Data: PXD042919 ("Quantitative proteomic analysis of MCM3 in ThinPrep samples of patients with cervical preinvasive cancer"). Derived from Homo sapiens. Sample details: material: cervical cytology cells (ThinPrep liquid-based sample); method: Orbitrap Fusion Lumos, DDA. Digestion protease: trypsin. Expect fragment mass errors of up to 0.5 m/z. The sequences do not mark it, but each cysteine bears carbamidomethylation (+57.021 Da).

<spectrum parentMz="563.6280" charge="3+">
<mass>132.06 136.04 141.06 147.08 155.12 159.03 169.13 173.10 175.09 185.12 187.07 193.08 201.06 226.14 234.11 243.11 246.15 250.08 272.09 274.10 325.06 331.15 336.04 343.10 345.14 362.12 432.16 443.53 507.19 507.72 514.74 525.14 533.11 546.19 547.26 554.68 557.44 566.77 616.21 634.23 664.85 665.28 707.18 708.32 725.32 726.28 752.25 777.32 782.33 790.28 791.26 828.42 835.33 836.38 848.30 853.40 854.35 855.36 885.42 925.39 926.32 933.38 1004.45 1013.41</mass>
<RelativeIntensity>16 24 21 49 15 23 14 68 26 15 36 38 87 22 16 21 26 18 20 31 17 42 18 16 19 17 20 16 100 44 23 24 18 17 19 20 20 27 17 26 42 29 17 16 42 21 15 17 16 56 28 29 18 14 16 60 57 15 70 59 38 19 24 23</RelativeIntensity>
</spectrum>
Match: ADSSPVKAGVE[Methyl]TTTPSK
Confidence: 85%
Mass error: -0.4 ppm
Share of listed intensity explained: 24%
Bond coverage: 12 of 16
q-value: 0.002
Observed mass: 1687.862 Da
Residues the ladder does not order: A1-D2, P5-V6, G9-V10
Peaks accounted for: 147.08 y1 | 159.03 a2 | 169.13 b2-H2O | 187.07 b2 | 234.11 y2 | 246.15 a3 | 274.10 b3 | 331.15 y3 | 343.10 b4-H2O or b7++ | 432.16 y4 | 566.77 y11++ | 616.21 y12++ or y6-H2O | 634.23 y6 | 664.85 y13++ | 777.32 y7 | 933.38 y9 | 1004.45 y10